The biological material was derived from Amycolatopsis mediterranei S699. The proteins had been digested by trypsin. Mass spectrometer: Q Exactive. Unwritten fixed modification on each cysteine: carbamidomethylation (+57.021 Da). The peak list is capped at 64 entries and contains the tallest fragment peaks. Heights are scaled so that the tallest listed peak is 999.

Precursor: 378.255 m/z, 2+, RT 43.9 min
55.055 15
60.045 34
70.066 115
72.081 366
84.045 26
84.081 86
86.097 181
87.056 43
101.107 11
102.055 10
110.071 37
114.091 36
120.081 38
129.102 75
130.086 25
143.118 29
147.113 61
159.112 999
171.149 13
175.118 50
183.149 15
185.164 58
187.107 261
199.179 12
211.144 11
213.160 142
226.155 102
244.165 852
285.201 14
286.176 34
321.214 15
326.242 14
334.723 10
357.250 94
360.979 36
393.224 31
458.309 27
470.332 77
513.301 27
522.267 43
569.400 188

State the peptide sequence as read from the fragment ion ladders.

The precursor m/z of 378.255 at charge 2+ translates to a neutral mass of 754.495 Da.

y series, C-terminal end first, starting from the mass of water plus a proton (19.018):
y1 147.113: +128.095 = K
y2 244.165: +97.052 = P
y3 357.250: +113.085 = L/I
y4 470.332: +113.082 = L/I
y5 569.400: +99.068 = V
MH+ exceeds the last y ion by 186.10, corresponding to maybe S + V; order not shown

From a start of one proton (1.007), the b ions read from the N-terminal end:
b2 187.107: +186.100 = maybe S + V; order not shown
b3 286.176: +99.069 = V

The steps fix <186.100>VLLPK, where a mass stands for residues that they leave open. Leu and Ile weigh the same, so both are written L.

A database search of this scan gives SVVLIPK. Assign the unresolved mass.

The gap of 186.100 is SV, calculated 186.100.
Whole peptide: calculated 754.495 Da, measured 754.495.

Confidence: near certain, 99%
Fragment assignments:
y1 +K: 147.11
y2 +P: 244.17
y3 +I: 357.25
y4 +L: 470.33
y5 +V: 569.40
y5 2+: 285.20
b2 +SV: 187.11
b3 +V: 286.18
y1-H2O: 129.10
y1-NH3: 130.09
y2-H2O: 226.16
a1: 60.05
a2: 159.11
IP-CO internal: 183.15
VL-CO internal: 185.16
IP internal: 211.14
VL internal: 213.16
VLI internal: 326.24
P immonium: 70.07
V immonium: 72.08
K-NH3 immonium: 84.08
L/I immonium: 86.10
K immonium: 101.11